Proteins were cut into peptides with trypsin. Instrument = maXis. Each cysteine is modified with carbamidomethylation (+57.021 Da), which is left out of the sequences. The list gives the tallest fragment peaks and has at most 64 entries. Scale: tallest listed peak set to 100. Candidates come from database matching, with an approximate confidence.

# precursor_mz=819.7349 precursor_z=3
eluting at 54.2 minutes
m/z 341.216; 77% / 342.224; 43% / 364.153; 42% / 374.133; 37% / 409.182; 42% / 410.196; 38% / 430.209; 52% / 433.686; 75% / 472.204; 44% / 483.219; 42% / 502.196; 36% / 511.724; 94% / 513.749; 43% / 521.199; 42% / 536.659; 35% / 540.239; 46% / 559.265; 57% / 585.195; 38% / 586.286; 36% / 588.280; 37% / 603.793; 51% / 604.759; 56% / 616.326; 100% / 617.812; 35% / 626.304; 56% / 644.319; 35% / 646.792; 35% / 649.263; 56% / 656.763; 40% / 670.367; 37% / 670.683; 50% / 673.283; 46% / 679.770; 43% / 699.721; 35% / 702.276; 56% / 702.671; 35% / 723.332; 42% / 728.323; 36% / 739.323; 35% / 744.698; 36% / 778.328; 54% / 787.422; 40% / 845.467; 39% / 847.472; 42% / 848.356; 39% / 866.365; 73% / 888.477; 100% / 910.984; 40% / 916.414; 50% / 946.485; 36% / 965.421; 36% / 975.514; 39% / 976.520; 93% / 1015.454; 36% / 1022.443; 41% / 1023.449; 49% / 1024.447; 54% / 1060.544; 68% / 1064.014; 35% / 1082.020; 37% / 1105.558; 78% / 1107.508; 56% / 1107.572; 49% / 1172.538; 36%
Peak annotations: y8 at 888.48, y6 at 616.33, y3 at 341.22, b8 at 866.37, b6-NH3 at 649.26, b21 2+ at 1107.51, y11 2+ at 626.30, b10 13C2 at 1024.45, b10 13C at 1023.45, b3 at 409.18, b4-NH3 at 521.20, b10 at 1022.44, y7 at 787.42, b8-H2O at 848.36, y9 at 975.51, y21 2+ at 1082.02, b19 2+ at 1015.45, b9 at 965.42, y11-NH3 2+ at 617.81
ID: FFNEGAEAVGLAFESTK(+43.01)STSPPK
Confidence in the match: 90%
Also possible: none
PTMs: carbamylation on K17 | Elemental formula: C110H165N27O37 | Theoretical neutral mass: 2456.1860 Da | Share of listed intensity explained: 33% | Bonds covered: 13 of 22 | Observed mass: 2456.183 Da | Order taken from the database: E4-A8, L11-A12, F13-E14, S18-T19, P22-K23